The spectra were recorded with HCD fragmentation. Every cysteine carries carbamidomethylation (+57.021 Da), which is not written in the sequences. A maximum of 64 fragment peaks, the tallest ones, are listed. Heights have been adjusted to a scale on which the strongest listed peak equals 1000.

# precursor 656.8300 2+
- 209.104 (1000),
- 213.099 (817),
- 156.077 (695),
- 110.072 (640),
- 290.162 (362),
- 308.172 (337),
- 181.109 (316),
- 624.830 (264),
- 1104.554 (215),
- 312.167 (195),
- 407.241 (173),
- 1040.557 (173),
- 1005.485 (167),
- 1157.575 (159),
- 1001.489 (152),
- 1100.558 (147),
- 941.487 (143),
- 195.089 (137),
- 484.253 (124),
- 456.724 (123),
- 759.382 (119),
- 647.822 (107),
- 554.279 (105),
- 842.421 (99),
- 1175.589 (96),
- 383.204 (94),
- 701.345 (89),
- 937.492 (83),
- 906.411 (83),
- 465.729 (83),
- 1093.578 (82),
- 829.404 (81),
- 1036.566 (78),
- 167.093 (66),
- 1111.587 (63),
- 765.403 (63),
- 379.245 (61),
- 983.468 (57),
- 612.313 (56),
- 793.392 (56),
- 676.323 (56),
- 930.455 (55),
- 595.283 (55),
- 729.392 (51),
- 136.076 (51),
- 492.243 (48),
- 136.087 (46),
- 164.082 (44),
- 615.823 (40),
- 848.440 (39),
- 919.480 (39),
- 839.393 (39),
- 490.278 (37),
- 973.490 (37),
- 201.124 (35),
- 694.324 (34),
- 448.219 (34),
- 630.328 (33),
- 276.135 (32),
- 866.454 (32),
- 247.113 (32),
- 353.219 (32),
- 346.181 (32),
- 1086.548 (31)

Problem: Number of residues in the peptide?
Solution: A total of 12 residues.

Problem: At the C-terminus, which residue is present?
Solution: Histidine, i.e. H.

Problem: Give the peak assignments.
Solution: 156.077 is y1 +H, 213.099 is y2 +G, 312.167 is y3 +V, 383.204 is y4 +A, 484.253 is y5 +T, 612.313 is y6 +Q, 759.382 is y7 +F, 906.411 is y8 +M(ox), 1005.485 is y9 +V, 1104.554 is y10 +V, 1175.589 is y11 +A, 209.104 is b2 +HA, 308.172 is b3 +V, 407.241 is b4 +V, 554.279 is b5 +M(ox), 701.345 is b6 +F, 829.404 is b7 +Q, 930.455 is b8 +T, 465.729 is b8^2+, 1001.489 is b9 +A, 1100.558 is b10 +V, 1157.575 is b11 +G, 195.089 is y2-H2O, 595.283 is y6-NH3, 842.421 is y8-CH4SO, 941.487 is y9-CH4SO, 1040.557 is y10-CH4SO, 1086.548 is y10-H2O, 1111.587 is y11-CH4SO, 290.162 is b3-H2O, 490.278 is b5-CH4SO, 765.403 is b7-CH4SO, 866.454 is b8-CH4SO, 456.724 is b8-H2O^2+, 937.492 is b9-CH4SO, 492.243 is b9-H2O^2+, 1036.566 is b10-CH4SO, 1093.578 is b11-CH4SO, 181.109 is a2, 379.245 is a4, 973.490 is a9, 624.830 is prec-CH4SO^2+, 647.822 is prec-H2O^2+, 247.113 is internal VM(ox), 276.135 is internal FQ, 346.181 is internal VVM(ox), 448.219 is internal FQTA, 110.072 is imm H

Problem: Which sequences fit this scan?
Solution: HAVVM(ox)FQTAVGH
Conf.: confident
Next best: none close